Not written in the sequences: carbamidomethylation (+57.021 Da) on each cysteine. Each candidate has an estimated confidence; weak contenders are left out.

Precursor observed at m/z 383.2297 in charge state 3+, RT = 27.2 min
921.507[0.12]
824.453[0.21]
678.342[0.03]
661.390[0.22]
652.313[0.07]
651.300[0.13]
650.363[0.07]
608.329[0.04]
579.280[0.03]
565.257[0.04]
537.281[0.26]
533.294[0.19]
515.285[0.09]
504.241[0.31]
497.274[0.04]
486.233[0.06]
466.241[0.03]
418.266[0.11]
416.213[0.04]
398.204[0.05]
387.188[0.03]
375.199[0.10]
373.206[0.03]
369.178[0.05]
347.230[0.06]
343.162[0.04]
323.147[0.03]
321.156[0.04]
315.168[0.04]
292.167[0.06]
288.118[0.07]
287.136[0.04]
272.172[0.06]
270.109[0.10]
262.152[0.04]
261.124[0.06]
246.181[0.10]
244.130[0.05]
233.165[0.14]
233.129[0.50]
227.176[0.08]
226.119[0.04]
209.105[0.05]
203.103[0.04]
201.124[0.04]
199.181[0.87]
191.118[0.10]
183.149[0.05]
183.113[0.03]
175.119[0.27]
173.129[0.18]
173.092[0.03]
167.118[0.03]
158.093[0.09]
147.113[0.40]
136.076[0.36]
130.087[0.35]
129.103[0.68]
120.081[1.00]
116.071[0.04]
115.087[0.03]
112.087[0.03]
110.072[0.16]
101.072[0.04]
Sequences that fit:
1. IIPYKDATVK, almost certain, 99%
Monoisotopic mass: 1146.6649 Da | Intensity explained: 48% | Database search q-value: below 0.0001 | Measured neutral mass: 1146.667 Da | Residues the ladder does not order: none
Fragment matches: y1-18 129.10, y1-17 130.09, imm. Y 136.08, y1 147.11, a2 199.18, y4-17^2 201.12, b2 227.18, y2 246.18, internal DAT-18 270.11, internal DAT 288.12, internal KDA 315.17, y3 347.23, internal DATV 387.19, internal KDAT 416.21, y4 418.27, y5-18 515.29, y5 533.29, y6 661.39, y7 824.45, y8 921.51

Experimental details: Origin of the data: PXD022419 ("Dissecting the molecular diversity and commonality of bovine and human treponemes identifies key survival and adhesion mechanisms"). The sample: material: cell pellet. Enzymatic digestion was performed using trypsin. MS instrument: Q Exactive.